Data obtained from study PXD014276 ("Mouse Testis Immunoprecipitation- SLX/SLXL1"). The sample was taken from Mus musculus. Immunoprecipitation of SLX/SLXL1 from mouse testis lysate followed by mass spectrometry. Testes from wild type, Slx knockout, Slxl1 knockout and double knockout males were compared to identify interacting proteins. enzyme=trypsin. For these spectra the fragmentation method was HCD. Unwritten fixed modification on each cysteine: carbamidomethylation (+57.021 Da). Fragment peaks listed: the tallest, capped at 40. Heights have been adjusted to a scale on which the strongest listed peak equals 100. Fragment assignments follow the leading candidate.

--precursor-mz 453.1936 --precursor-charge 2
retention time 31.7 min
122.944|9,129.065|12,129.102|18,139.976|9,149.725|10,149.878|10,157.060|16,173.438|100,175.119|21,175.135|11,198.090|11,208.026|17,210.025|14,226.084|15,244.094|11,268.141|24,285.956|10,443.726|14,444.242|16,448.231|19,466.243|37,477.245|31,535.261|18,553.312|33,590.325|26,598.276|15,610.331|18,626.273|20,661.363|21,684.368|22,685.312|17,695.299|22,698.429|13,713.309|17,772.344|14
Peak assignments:
  268.14 b2
  466.24 b4
  626.27 b5
  713.31 b6
  448.23 b4-18
  695.30 b6-18
  598.28 a5
  685.31 a6
Best candidate: (pyro)-QRPTCSSS
Estimated probability: 95%
Also possible: none close
Elemental formula: C34H56N12O15S
Theoretical neutral mass: 904.3709 Da
Precursor error: +1.9 ppm
Organism: Mus musculus
Residues whose order the peaks leave open: Q1-R2, P3-T4